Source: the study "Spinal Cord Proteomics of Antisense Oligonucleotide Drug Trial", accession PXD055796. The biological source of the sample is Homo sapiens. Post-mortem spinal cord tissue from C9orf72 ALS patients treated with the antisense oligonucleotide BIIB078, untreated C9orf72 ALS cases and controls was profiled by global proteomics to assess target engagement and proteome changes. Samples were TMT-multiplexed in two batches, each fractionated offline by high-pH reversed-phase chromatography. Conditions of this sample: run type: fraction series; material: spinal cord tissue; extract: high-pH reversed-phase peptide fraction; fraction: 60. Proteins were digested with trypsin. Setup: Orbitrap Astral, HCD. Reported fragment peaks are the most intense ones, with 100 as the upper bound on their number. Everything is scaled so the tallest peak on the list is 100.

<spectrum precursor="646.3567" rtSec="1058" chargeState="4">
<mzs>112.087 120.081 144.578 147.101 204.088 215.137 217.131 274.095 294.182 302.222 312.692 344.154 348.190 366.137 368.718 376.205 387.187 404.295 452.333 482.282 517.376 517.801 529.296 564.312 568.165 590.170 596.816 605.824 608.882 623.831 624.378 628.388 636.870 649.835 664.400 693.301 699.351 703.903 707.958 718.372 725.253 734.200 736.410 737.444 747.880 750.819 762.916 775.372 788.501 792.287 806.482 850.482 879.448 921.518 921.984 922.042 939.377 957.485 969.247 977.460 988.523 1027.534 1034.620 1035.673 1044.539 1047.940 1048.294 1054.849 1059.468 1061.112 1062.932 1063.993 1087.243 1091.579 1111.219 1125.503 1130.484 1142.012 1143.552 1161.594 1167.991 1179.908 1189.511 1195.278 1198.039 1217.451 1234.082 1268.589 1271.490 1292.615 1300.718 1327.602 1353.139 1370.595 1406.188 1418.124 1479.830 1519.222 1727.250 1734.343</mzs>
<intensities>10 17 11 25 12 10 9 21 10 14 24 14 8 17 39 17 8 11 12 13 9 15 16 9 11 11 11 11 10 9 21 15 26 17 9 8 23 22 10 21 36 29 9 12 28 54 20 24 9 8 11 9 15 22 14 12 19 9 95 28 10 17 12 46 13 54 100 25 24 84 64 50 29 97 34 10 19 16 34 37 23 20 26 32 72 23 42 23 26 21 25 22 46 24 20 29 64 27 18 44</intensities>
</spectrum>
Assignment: [TMTpro]-NGFLNLALPFFGFSEPLAAPR, probability 60%
Measured neutral mass: 2581.398 Da
Peak assignments: 624.378 (y6); 312.692 (y6(2+)); 1044.539 (y10); 718.372 (y13(2+) +PFF); 850.482 (b5); 112.087 (imm R-NH3); 120.081 (imm F)